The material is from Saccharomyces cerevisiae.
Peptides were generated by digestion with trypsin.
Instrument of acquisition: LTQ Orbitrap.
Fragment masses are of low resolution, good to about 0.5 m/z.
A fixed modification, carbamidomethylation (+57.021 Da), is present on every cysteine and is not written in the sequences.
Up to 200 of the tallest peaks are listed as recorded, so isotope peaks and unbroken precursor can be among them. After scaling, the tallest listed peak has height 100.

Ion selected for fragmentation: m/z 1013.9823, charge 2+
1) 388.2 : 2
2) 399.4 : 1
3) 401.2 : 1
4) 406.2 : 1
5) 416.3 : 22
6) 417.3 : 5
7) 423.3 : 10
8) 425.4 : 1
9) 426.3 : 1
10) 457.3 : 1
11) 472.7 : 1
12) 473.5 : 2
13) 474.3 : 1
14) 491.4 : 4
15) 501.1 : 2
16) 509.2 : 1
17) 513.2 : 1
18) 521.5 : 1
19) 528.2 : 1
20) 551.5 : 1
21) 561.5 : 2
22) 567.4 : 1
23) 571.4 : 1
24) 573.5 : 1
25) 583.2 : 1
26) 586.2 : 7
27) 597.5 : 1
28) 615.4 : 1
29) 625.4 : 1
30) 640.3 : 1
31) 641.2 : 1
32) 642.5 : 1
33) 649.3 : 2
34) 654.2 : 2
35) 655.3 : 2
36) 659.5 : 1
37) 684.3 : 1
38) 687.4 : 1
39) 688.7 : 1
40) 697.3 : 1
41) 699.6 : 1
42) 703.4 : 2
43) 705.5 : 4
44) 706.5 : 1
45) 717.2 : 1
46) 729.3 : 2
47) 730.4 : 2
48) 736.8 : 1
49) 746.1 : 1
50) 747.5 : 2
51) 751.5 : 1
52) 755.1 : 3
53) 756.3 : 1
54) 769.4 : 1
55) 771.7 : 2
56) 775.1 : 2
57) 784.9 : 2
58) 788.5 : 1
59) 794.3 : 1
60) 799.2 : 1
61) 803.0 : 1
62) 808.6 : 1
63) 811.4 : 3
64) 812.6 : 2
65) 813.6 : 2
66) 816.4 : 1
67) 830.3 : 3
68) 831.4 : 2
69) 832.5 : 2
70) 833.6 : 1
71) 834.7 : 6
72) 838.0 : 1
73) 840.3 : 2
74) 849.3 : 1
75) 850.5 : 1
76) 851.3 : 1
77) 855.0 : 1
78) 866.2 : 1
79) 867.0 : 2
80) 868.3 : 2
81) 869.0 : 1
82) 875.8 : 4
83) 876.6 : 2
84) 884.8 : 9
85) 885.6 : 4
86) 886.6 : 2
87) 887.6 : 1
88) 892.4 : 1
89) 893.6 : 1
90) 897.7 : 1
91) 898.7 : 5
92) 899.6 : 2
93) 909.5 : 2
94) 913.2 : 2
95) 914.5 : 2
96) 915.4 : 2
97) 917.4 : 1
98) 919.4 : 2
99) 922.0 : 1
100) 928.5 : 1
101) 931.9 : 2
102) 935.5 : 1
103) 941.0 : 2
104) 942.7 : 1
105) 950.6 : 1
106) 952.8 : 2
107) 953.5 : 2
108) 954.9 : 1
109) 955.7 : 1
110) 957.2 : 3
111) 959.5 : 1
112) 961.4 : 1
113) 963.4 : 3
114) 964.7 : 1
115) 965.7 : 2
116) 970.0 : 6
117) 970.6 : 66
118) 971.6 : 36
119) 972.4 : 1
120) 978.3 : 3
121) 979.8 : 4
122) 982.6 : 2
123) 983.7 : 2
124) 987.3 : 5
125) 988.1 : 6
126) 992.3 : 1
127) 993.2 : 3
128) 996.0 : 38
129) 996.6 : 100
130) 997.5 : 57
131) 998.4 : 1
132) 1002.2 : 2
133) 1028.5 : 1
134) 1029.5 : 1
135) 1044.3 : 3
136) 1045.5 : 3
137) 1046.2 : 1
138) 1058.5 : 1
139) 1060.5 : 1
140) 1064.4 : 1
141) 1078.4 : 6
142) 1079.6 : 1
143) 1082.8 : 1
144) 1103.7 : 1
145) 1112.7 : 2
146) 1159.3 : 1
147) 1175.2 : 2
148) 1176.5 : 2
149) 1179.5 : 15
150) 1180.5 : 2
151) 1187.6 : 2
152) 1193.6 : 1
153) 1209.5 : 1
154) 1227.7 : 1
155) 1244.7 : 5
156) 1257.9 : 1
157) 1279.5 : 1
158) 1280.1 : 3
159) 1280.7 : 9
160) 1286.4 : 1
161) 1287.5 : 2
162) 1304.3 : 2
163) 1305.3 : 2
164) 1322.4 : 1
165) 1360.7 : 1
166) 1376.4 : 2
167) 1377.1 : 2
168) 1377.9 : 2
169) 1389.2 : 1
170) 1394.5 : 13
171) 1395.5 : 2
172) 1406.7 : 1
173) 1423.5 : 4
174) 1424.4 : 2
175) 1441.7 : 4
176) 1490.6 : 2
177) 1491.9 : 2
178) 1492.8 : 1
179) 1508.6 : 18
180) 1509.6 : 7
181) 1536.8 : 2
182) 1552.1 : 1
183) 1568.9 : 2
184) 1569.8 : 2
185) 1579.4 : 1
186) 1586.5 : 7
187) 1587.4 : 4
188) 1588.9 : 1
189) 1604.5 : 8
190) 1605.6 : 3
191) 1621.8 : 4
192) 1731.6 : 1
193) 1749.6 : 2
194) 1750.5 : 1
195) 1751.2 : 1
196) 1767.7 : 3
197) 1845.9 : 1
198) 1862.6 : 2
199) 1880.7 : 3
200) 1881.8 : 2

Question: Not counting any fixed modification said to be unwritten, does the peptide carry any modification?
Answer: Yes, the peptide bears a heavy SILAC label on K16.

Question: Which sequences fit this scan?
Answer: {"EEFINNTTDEELYYIK[Label:13C(6)]": "99%"}

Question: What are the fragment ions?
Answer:
  1508.6 y12
  1179.5 y9
  1394.5 y11
  884.8 y14²⁺
  1280.7 y10
  1509.6 y12 M+1
  1078.4 y8
  1621.8 y13
  705.5 y5
  811.4 y13²⁺
  963.4 y7
  830.3 b7-H2O
  1880.7 y15-NH3
  1881.8 y15-NH3 M+1
  1180.5 y9 M+1
  1304.3 b11-H2O
  501.1 b4-H2O
  1490.6 y12-H2O
  729.3 b6-H2O
  1395.5 y11 M+1
  706.5 y5 M+1
  1079.6 y8 M+1